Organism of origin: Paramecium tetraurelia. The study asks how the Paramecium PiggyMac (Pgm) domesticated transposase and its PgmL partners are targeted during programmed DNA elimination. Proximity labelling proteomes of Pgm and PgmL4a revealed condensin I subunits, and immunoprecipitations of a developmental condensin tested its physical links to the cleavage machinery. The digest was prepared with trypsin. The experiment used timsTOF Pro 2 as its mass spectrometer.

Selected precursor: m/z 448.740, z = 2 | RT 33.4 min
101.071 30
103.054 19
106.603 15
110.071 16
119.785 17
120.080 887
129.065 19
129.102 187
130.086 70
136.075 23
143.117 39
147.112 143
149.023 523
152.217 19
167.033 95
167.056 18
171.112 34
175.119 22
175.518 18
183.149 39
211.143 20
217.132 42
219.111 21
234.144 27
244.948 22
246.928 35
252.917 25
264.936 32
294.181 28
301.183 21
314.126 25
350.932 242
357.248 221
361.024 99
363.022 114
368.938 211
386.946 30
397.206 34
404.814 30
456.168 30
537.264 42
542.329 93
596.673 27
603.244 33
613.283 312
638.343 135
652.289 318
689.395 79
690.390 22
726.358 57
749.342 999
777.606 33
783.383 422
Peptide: LGITDYSK [confident]
Modifications: none
Molecular formula: C40H65N9O14
Explained intensity: 22%
Protein match: SHSP domain-containing protein (GSPATT00005655001, A0BV42)
Taxon: Paramecium tetraurelia
Order taken from the database: T4-D5
Fragment ions:
y1-H2O: 129.102
y1-NH3: 130.086
imm Y: 136.075
a2: 143.117
y1: 147.112
b2: 171.112
y2: 234.144
y3: 397.206
y5: 613.283
y6: 726.358
y7: 783.383